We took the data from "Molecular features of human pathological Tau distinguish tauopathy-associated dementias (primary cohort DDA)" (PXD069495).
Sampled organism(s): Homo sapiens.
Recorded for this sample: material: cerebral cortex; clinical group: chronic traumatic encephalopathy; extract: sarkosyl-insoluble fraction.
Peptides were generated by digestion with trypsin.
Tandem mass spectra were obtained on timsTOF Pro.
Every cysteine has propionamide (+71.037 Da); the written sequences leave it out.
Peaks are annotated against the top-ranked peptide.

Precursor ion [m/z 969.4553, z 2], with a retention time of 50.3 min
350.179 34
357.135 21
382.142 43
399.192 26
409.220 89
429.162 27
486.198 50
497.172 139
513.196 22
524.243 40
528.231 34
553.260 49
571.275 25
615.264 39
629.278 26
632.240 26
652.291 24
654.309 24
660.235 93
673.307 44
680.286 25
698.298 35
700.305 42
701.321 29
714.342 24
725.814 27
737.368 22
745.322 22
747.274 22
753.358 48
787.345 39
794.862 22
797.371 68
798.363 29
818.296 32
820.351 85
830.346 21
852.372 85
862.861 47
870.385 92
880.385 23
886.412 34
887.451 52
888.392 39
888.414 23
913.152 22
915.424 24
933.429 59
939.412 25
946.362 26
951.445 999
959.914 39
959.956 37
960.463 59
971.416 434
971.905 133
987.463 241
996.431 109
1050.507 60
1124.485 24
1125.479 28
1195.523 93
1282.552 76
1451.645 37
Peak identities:
- 350.179: y3 +AM(ox)L
- 524.243: y5 +SS
- 652.291: y6 +Q
- 753.358: y7 +T
- 951.445: y9 +PT
- 1050.507: y10 +V
- 571.275: b6
- 700.305: b7 +E
- 787.345: b8 +S
- 888.392: b9 +T
- 987.463: b10 +V
- 887.451: y9-64
- 933.429: y9-18
- 553.260: b6-18
- 870.385: b9-18
- 960.463: p-18^2
- 528.231: internal PATEE
- 615.264: internal PATEES
Candidates, best first:
- ATPATEESTVPTTQSSAM(ox)L | 99%
Mods: oxidation on M18 | Calculated monoisotopic mass: 1936.8936 Da | Precursor mass error: +1.3 ppm | Share of listed intensity explained: 45% | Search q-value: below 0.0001 | Taxon: Homo sapiens | Peptide ends: one end was not made by the enzyme